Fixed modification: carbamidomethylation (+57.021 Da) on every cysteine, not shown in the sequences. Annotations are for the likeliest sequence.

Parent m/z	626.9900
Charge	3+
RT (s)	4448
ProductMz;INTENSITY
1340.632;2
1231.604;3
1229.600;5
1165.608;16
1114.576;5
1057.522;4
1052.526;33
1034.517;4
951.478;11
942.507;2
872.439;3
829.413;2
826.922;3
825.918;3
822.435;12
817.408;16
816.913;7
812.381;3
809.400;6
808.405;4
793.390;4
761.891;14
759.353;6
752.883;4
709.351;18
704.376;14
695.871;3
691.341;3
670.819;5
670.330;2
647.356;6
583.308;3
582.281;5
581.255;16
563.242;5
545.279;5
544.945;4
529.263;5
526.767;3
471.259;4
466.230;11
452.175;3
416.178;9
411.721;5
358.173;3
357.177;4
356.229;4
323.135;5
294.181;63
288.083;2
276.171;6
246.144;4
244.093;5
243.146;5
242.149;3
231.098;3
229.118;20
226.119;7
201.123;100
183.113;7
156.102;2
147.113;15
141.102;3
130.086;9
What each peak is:
147.113: y1 +K
294.181: y2 +F
466.230: y4 +GD
581.255: y5 +D
709.351: y6 +K
822.435: y7 +I
411.721: y7(2+)
951.478: y8 +E
1052.526: y9 +T
526.767: y9(2+)
1165.608: y10 +I
583.308: y10(2+)
647.356: y11(2+) +K
704.376: y12(2+) +N
761.891: y13(2+) +N(+0.98)
825.918: y14(2+) +Q
229.118: b2 +DL
357.177: b3 +Q
1057.522: b9
529.263: b9(2+)
793.390: b14(2+)
130.086: y1-NH3
276.171: y2-H2O
563.242: y5-H2O
691.341: y6-H2O
1034.517: y9-H2O
695.871: y12-NH3(2+)
752.883: y13-H2O(2+)
816.913: y14-H2O(2+)
817.408: y14-NH3(2+)
201.123: a2
231.098: internal TE
242.149: internal LQ
243.146: internal NK
244.093: internal QN(+0.98)
288.083: internal DGD
356.229: internal NKI
358.173: internal N(+0.98)NK
416.178: internal KDGD
471.259: internal N(+0.98)NKI
Interpretation: DLQN(+0.98)NKITEIKDGDFK [fairly high] or DLQNN(+0.98)KITEIKDGDFK [very low]
The peaks do not settle the modification site.
PTMs: deamidation on N4; Backbone bonds with an ion: 13 of 15; From protein: Decorin (DCN, P07585); Organism: Homo sapiens; Measured neutral mass: 1877.948 Da

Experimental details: Sample from Homo sapiens. Experimental condition: material: saphenous vein tissue; clinical group: varicose vein; extract: 4 M guanidine hydrochloride extract. Fragmentation technique: HCD.